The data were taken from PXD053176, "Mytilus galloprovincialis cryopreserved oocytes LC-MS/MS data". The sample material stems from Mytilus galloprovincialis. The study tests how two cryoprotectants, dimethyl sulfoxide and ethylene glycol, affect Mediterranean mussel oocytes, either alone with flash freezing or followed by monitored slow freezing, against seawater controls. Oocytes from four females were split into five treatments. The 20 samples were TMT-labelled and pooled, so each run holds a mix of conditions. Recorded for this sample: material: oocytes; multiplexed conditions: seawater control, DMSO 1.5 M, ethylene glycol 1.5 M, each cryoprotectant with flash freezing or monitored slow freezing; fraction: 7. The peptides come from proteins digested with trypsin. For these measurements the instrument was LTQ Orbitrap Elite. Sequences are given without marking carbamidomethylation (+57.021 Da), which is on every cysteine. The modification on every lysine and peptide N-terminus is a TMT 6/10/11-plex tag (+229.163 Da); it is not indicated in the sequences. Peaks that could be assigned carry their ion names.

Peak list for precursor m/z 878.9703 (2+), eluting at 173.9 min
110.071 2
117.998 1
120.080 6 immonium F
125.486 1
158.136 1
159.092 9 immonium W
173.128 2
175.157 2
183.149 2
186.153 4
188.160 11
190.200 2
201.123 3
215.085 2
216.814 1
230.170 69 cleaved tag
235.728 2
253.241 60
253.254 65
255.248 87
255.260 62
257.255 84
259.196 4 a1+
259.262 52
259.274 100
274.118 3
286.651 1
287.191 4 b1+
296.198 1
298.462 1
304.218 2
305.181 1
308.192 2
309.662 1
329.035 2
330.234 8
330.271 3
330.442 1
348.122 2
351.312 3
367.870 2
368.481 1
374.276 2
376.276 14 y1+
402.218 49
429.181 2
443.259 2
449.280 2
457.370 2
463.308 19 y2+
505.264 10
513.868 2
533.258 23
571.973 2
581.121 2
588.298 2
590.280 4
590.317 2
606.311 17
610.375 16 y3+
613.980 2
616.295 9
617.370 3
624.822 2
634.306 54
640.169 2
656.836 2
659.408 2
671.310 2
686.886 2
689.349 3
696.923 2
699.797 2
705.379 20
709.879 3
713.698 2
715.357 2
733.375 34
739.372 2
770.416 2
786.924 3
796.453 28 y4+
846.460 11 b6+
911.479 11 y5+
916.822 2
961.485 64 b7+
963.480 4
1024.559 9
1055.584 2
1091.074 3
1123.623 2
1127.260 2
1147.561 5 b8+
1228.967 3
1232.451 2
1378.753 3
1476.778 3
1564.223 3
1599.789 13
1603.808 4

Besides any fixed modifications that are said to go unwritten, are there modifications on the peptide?
Yes, oxidation on M6.

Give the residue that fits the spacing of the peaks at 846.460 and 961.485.
Here the gap is 115.025, a match for aspartate (D) with its residue mass of 115.027.

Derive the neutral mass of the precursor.
Computed: 1755.926 Da. Method: (m/z − 1.00728) × 2.

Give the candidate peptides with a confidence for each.
GEIAVM(+15.99)DWFSK - very high, 99%

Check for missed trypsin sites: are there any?
Zero missed sites.